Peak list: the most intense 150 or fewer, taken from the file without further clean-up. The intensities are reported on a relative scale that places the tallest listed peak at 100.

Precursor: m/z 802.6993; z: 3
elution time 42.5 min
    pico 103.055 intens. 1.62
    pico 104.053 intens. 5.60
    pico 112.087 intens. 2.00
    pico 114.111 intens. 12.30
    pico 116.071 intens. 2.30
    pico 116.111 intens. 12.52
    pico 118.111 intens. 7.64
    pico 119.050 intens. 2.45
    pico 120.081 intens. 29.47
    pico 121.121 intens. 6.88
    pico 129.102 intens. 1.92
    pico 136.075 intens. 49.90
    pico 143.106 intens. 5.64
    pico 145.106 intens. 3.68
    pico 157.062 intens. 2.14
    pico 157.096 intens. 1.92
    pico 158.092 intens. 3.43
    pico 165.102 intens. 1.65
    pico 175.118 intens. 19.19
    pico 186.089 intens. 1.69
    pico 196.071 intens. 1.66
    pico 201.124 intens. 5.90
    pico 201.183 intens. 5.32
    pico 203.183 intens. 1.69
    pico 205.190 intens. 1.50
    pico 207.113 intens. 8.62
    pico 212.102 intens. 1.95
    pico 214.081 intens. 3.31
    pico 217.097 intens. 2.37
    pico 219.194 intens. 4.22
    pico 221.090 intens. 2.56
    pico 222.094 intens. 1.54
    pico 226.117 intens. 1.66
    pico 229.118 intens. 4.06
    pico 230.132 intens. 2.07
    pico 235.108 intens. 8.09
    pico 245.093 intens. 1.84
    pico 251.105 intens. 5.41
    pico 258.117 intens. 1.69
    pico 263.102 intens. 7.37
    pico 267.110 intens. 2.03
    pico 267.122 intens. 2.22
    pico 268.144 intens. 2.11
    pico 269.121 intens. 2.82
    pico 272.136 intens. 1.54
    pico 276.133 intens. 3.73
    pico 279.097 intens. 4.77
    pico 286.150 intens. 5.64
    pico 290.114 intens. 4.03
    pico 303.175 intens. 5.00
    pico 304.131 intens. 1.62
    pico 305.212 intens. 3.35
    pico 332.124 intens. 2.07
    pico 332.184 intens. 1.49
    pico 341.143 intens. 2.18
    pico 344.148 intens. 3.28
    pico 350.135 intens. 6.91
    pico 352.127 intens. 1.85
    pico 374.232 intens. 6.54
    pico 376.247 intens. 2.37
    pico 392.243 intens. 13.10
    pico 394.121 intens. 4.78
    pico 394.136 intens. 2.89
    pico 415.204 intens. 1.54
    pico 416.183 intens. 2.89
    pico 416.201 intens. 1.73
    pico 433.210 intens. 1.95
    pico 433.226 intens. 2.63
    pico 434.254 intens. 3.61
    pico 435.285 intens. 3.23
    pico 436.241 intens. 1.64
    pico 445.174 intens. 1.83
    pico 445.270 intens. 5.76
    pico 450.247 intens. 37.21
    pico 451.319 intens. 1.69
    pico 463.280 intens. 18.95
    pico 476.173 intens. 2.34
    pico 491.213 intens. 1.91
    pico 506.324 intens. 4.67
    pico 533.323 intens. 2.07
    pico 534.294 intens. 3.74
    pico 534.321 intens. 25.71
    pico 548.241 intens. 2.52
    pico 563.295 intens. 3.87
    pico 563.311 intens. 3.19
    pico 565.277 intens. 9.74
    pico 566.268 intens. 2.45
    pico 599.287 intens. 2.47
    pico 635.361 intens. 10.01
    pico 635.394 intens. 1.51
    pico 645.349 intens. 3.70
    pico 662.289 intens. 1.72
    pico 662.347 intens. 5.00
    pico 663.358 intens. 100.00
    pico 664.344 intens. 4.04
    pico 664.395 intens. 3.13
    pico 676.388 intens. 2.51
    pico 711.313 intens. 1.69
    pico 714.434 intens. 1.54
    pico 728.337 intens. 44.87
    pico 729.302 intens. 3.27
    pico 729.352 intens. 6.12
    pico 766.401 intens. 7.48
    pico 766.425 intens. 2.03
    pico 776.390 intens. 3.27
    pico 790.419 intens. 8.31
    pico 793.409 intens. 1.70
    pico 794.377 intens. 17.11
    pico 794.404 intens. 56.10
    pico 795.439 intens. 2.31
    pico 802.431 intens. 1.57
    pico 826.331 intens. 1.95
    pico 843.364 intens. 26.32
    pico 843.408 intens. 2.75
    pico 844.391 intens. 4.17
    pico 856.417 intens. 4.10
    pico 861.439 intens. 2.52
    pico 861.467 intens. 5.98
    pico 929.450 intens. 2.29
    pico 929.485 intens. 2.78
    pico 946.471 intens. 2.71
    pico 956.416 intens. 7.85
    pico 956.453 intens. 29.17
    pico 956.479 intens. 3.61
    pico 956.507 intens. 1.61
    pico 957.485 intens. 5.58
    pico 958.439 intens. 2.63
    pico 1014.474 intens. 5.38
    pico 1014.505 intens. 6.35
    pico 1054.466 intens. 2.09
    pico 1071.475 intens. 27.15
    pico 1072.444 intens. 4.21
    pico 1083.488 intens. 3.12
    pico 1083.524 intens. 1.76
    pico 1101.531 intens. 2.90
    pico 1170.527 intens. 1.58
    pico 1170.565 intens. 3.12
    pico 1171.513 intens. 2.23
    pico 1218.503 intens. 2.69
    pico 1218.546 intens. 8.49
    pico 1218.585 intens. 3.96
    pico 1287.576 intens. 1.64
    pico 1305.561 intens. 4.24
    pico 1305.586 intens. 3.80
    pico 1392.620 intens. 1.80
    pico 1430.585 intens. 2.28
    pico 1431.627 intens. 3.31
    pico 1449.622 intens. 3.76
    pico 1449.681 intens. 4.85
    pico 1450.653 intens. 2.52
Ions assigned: 104.05 = M immonium, 112.09 = R-NH3 immonium, 114.11 = tag reporter, 116.11 = tag reporter, 118.11 = tag reporter, 121.12 = tag reporter, 136.08 = Y immonium, 158.09 = y1-NH3, 175.12 = y1, 201.12 = internal DL-CO, 207.11 = internal SF-CO, 217.10 = internal SF-H2O, 229.12 = internal DL, 235.11 = internal SF, 251.11 = internal DY-CO, 263.10 = internal FD, 276.13 = internal FQ, 279.10 = internal DY, 286.15 = y2-NH3, 303.18 = y2, 305.21 = tag ion, 332.12 = internal SFD-H2O, 344.15 = internal DLD, 350.14 = internal SFD, 392.24 = b1, 433.23 = y3-NH3, 435.29 = a2, 445.27 = b2-H2O, 450.25 = y3, 463.28 = b2, 491.21 = internal FDLD, 506.32 = a3, 534.32 = b3, 548.24 = y4-NH3, 565.28 = y4, 645.35 = b4-H2O, 663.36 = b4, 711.31 = y5-NH3, 728.34 = y5, 776.39 = b5-H2O, 794.40 = b5, 826.33 = y6-NH3, 843.36 = y6, 956.45 = y7, 957.49 = b6, 1014.47 = b7, 1054.47 = y8-NH3, 1071.48 = y8, 1083.49 = b8-H2O, 1101.53 = b8, 1170.53 = b9-H2O, 1218.55 = y9, 1287.58 = y10-H2O, 1305.59 = y10, 1392.62 = y11, 1431.63 = y12-H2O, 1449.62 = y12, 1450.65 = b11
ID: (itraq8)-SAAEMYGSSFDLDYDFQR 99%
Mods: an iTRAQ 8-plex tag on the N-terminus
Molecular formula: C99[13C]7H152N25[15N]O36S
Backbone bonds with an ion: 17 of 17
Protein: RRM domain-containing protein (HNRNPC, A0ABI7XH41)
Residues: 100-117
Species: Felis catus
Precursor neutral mass: 2405.076 Da
Order not shown by the fragments: none

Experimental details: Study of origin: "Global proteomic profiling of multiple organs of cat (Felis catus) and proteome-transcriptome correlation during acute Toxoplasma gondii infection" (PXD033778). organism=Felis catus. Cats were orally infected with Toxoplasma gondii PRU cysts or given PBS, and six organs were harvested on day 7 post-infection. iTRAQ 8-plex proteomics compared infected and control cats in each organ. Conditions of this sample: time: 7 days post-infection. The sample was digested using trypsin. For these measurements the instrument was TripleTOF 5600.